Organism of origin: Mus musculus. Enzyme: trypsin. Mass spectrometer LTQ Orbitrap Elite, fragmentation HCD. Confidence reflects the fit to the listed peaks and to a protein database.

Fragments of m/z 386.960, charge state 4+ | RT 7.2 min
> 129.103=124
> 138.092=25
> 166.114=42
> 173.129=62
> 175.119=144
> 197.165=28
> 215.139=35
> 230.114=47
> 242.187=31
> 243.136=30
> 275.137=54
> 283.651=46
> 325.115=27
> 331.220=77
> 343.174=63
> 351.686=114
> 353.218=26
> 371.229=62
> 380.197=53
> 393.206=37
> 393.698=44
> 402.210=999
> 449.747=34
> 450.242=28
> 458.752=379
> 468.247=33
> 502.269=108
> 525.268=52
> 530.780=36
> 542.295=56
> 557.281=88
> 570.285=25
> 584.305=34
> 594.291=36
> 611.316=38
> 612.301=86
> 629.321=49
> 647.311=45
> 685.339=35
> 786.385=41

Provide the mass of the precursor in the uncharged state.
1543.811 Da = 4 × (m/z − 1.00728).

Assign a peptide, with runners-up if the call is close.
KLENGSITQNERR
How sure: 99%

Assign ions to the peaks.
y2++: 166.114
y1: 175.119
IT internal: 215.139
TQ internal: 230.114
b2: 242.187
LE internal: 243.136
y2: 331.220
y5-NH3++: 343.174
y5++: 351.686
b3-H2O: 353.218
b3: 371.229
y6-H2O++: 393.206
y6-NH3++: 393.698
y6++: 402.210
y7-H2O++: 449.747
y7-NH3++: 450.242
y7++: 458.752
b4-NH3: 468.247
y8++: 502.269
b5-NH3: 525.268
y9++: 530.780
b5: 542.295
y4-NH3: 557.281
b6-H2O: 611.316
b6-NH3: 612.301
b6: 629.321
y5-NH3: 685.339
y6-NH3: 786.385